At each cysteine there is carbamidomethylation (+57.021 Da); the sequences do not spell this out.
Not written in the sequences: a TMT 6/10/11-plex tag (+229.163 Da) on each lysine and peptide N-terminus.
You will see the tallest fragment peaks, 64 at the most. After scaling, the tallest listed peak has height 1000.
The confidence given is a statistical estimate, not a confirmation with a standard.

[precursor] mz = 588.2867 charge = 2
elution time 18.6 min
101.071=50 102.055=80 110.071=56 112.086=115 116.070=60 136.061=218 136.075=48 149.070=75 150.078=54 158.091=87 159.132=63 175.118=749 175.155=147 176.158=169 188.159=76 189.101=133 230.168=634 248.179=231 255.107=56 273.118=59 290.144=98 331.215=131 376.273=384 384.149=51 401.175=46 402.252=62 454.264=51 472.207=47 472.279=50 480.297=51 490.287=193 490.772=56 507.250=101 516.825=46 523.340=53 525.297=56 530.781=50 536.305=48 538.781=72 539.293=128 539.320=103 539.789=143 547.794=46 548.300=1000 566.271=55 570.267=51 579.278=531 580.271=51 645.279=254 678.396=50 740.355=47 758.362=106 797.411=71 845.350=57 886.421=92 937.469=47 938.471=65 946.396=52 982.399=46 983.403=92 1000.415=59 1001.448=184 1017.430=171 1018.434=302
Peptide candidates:
#1 TAY[+79.9663]LQDR, near certain, 99%
PTMs: phosphorylation on Y3; Formula: C45[13C]4H80N12[15N]O18P; Theoretical neutral mass: 1174.5586 Da; Precursor mass error: +0.2 ppm; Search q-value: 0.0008; Source protein: NADH-dependent butanol dehydrogenase B (bdhB, Q04945); Residues: 209-215; Protein's organism: Clostridium acetobutylicum; Neutral mass: 1174.559 Da
Matched peaks: {"Q immonium": 101.071, "R-17 immonium": 112.086, "Y immonium": 136.075, "y1-17": 158.091, "y1": 175.118, "whole tag": 230.168, "y2-17": 273.118, "y2": 290.144, "b1": 331.215, "y3-17": 401.175, "b2": 402.252, "precursor-98^2+": 539.293, "precursor-18^2+": 579.278, "b3": 645.279, "b4-18": 740.355, "b4": 758.362, "y6": 845.350, "b5": 886.421, "b6": 1001.448}

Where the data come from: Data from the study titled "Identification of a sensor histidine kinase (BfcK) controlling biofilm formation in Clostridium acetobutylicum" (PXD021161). The sample was obtained from Clostridium acetobutylicum. Cleaved with trypsin. Data were collected with HCD fragmentation on Q Exactive.